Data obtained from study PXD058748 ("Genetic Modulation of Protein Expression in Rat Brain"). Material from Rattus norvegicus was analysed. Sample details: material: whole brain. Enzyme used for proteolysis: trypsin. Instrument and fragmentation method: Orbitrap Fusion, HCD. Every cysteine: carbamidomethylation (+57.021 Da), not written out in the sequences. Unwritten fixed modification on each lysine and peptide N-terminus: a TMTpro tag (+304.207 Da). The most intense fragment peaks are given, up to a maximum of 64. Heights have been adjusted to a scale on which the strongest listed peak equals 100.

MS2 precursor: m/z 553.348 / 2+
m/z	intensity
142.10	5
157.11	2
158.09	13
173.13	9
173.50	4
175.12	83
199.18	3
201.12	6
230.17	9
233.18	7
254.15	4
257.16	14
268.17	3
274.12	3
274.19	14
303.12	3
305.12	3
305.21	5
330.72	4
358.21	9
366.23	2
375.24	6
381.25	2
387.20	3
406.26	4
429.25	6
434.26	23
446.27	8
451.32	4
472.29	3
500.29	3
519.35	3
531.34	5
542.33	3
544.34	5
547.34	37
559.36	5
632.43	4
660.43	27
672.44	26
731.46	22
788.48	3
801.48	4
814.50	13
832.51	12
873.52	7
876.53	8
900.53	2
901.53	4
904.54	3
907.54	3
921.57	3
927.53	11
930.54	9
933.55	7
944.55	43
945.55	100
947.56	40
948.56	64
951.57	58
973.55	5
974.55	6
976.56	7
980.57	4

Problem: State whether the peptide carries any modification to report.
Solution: The answer is no.

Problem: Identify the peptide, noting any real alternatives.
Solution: ELIATVR
Confidence: 99%

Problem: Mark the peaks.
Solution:
175.12  y1
274.19  y2
375.24  y3
446.27  y4
559.36  y5
672.44  y6
434.26  b1
547.34  b2
660.43  b3
731.46  b4
832.51  b5
157.11  y1-H2O
158.09  y1-NH3
257.16  y2-NH3
358.21  y3-NH3
429.25  y4-NH3
542.33  y5-NH3
814.50  b5-H2O
406.26  a1
519.35  a2
632.43  a3
544.34  precursor-H2O²⁺
173.13  int(TV-CO)
201.12  int(TV)
305.21  cleaved tag

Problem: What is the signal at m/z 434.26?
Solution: That peak, m/z 434.26, is b1: the first residue (E), charge 1+.

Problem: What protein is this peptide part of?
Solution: Flotillin-2 (Flot2, Q9Z2S9), residues 281 to 287.

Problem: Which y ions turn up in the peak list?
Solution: y1, y2, y3, y4, y5 and y6.